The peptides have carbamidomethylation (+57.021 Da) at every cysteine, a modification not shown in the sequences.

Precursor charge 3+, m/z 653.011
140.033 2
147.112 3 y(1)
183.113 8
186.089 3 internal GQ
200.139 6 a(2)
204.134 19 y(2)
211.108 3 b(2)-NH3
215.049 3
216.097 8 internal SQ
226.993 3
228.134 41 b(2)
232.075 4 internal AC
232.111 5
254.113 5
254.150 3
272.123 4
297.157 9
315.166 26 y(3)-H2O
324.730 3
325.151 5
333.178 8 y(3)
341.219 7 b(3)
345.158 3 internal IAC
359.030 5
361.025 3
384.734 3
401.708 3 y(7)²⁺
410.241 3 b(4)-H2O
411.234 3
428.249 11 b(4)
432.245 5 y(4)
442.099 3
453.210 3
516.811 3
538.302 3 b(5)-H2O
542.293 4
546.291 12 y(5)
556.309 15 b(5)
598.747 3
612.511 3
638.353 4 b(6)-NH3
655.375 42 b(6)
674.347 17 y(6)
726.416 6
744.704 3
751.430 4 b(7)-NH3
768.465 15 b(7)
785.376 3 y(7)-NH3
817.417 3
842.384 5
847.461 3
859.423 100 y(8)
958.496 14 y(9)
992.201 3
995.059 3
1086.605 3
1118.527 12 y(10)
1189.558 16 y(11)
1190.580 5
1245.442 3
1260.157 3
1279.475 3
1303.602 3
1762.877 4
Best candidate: INISQVIACVGQQNVEGK
Est. probability: 0.99
Close rivals: nothing close
Chemical formula: C82H141N25O28S | Theoretical neutral mass: 1956.0099 Da | Matched intensity: 75%

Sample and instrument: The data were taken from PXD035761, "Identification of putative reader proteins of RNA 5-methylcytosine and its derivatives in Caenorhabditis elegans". Taxon: Caenorhabditis elegans. The sample: material: whole worm lysate, RNA bait pulldown; time: gravid adult; medium: NGM plates with E. coli HB101. Digestion enzyme: trypsin. The data come from Q Exactive. Note that fragments of known charge are reported as if singly charged.